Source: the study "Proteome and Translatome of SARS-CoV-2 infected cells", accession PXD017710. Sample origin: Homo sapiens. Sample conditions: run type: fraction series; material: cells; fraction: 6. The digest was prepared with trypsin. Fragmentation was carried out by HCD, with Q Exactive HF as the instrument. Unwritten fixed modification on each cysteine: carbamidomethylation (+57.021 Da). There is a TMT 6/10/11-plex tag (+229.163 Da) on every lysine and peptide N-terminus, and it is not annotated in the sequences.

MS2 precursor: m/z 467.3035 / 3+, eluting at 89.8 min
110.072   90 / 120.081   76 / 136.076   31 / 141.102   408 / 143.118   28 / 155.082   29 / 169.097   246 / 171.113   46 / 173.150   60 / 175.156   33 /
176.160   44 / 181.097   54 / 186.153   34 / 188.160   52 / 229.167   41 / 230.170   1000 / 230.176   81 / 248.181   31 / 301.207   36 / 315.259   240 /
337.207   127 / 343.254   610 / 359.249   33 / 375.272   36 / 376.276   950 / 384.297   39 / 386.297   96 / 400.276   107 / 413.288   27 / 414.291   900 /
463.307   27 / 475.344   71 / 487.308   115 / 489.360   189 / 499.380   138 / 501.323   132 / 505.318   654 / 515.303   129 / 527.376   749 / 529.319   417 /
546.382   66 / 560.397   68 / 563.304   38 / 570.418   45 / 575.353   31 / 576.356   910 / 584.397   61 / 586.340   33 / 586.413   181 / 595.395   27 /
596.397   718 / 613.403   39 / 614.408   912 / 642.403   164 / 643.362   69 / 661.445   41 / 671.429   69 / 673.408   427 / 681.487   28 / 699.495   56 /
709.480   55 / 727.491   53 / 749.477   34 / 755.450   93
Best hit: LALSIPAEK (0.99)
Modified residues: only the fixed ones; Chemical formula: C59[13C]8H116N12[15N]2O17; Error: +2.5 ppm; Bond coverage: 8 of 8; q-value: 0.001; Protein: Uveal autoantigen with coiled-coil domains and ankyrin repeats (UACA, Q9BZF9); Location: 623-631; Order not shown by the fragments: none
Assigned peaks: [(376.276, "y1"), (505.318, "y2"), (576.356, "y3"), (673.408, "y4"), (337.207, "y4^2+"), (343.254, "b1"), (414.291, "b2"), (527.376, "b3"), (614.408, "b4"), (727.491, "b5"), (359.249, "y1-NH3"), (487.308, "y2-H2O"), (596.397, "b4-H2O"), (709.480, "b5-H2O"), (315.259, "a1"), (386.297, "a2"), (499.380, "a3"), (586.413, "a4"), (699.495, "a5"), (141.102, "int. PA-CO"), (169.097, "int. PA"), (230.170, "intact tag")]